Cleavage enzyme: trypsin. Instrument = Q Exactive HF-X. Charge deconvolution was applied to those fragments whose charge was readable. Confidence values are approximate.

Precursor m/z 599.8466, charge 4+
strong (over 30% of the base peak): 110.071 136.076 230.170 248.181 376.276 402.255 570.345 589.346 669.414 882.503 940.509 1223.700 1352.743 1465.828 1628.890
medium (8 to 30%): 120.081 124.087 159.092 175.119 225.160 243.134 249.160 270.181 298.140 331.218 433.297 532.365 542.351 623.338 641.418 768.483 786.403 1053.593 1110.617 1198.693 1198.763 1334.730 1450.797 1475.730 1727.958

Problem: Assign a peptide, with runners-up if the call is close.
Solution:
#1 [+229.1629]-TAPAVVYIEILDRHPFLGR (confidence 99%)

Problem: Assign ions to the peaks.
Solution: Imm-H (110.071); Imm-F (120.081); Imm-Y (136.076); y1 (175.119); cleaved tag (230.170); IE internal (243.134); AVV internal (270.181); b1 (331.218); b2 (402.255); a4 (542.351); b4 (570.345); y5 (589.346); a5 (641.418); b5 (669.414); b6 (768.483); y7 (882.503); y9 (1110.617); p++ (1198.693); y10 (1223.700); y11-H2O (1334.730); y11 (1352.743); y12 (1465.828); y13 (1628.890); y14 (1727.958)

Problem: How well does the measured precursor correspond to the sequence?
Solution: Theoretical m/z = 599.8467, thus error = -0.2 ppm.